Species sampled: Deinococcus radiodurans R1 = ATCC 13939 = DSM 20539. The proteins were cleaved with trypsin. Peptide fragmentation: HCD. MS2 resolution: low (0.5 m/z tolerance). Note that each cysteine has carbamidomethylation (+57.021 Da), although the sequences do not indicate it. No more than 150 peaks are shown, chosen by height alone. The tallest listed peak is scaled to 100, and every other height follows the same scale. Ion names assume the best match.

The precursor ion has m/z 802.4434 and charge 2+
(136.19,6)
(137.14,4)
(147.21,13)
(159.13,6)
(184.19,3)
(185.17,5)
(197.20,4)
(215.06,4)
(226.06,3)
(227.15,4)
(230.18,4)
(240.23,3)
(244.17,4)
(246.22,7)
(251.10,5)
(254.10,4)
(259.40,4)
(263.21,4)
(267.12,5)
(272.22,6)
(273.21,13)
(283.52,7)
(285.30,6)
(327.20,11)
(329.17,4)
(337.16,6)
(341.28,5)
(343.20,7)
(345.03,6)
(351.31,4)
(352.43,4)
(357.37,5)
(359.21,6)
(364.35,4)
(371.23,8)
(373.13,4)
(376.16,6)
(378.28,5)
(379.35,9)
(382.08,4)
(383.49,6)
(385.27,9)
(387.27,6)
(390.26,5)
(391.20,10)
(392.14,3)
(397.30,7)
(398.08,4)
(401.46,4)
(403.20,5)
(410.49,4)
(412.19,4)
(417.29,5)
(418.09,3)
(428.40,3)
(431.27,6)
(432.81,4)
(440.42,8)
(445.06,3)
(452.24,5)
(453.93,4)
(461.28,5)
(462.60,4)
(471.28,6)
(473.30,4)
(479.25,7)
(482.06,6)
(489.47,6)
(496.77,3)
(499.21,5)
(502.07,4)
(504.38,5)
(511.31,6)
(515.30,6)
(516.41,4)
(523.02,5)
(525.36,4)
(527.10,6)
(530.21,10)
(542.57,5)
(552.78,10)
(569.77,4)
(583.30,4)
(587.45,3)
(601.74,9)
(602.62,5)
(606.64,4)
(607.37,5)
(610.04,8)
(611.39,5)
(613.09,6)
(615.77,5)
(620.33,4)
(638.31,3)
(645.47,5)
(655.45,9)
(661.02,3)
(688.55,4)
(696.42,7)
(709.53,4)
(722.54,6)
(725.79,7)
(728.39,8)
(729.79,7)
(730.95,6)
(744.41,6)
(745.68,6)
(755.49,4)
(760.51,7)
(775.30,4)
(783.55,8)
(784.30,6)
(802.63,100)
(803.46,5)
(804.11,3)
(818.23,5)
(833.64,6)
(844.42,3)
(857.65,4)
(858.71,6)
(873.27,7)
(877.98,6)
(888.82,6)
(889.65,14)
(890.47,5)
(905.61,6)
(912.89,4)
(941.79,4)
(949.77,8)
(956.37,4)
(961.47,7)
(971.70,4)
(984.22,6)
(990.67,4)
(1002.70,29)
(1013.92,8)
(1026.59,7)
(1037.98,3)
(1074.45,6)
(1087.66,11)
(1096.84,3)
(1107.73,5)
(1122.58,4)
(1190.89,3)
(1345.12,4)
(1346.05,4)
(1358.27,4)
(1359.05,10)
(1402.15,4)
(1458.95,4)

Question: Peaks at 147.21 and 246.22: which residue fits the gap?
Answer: The separation is 99.01, consistent with valine (V) at residue mass 99.07.

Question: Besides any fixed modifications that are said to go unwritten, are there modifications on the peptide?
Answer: No.

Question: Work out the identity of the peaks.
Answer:
147.21,y1 +K
246.22,y2 +V
489.47,y4 +NE
949.77,y8
371.23,b3 +RVD
655.45,b6 +NAV
889.65,b8 +YA
1002.70,b9 +L
1359.05,b12 +INE
343.20,a3
136.19,immonium Y
890.47,b8 iso1

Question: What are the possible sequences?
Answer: RVDNAVYALINEVK
Reliability: high